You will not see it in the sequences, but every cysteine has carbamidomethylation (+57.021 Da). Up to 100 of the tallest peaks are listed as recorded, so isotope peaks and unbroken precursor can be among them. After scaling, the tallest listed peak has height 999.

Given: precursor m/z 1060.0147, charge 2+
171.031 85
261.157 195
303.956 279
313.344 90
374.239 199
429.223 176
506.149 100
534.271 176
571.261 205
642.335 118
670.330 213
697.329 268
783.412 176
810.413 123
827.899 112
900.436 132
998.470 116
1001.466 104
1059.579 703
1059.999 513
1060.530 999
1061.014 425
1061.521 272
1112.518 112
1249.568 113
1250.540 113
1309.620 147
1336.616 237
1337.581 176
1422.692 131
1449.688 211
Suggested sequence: VYGHNVISHNGMIYCLGGK
Match confidence: firm, 99%
Share of listed intensity explained: 42%
Backbone bonds with an ion: 12 of 18
Source protein: Kelch-like protein 41 (Klhl41, A2AUC9)
Residues: 437-455
Organism: Mus musculus
What each peak is: y6 697.329 | y12 1336.616 | b6 670.330 | y13 1449.688 | b5 571.261 | y4 374.239 | y3 261.157 | b7 783.412 | y5 534.271 | b12 1309.620 | y16++ 900.436 | b13 1422.692 | y7 810.413 | a6 642.335 | y9 998.470 | y11 1249.568 | y10 1112.518 | y18-H2O++ 1001.466

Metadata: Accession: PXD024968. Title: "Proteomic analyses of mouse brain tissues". Sampled organism(s): Mus musculus. Peptides were generated by digestion with trypsin. The fragmentation method was HCD, and the measurements were made on Q Exactive HF.